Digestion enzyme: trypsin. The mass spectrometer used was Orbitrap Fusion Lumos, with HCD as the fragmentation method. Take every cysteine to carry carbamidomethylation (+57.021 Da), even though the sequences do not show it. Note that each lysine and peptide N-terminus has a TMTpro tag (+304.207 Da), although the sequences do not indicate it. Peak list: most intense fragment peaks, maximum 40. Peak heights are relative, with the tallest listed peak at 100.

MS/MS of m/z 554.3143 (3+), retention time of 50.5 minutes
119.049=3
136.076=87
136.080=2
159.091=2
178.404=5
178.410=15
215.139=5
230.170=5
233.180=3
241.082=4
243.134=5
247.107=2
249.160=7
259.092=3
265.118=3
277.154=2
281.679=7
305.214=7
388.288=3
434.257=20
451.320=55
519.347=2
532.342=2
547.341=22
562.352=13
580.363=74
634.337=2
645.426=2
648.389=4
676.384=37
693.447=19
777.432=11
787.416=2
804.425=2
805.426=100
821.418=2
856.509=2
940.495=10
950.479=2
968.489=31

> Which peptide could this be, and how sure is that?
ELEEYLEK
Estimated probability: 99%
Close rivals: -

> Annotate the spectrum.
805.426 is b4; 136.076 is imm Y; 580.363 is y2; 451.320 is y1; 676.384 is b3; 968.489 is b5; 547.341 is b2; 434.257 is b1; 693.447 is y3; 562.352 is y2-H2O; 777.432 is a4; 940.495 is a5; 305.214 is intact tag; 249.160 is internal YL-CO; 281.679 is y2-H2O²⁺; 243.134 is internal LE; 215.139 is internal LE-CO; 648.389 is a3; 241.082 is internal EE-H2O; 259.092 is internal EE; 856.509 is y4; 277.154 is internal YL; 787.416 is b4-H2O; 950.479 is b5-H2O; 519.347 is a2

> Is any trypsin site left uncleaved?
None.

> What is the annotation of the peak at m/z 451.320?
The m/z 451.320 peak is y1, meaning the last residue (K), charge 1+.

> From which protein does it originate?
Cleavage and polyadenylation specificity factor subunit 2 (CPSF2, Q9P2I0), residues 391 to 398.

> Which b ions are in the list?
b1, b2, b3, b4 and b5.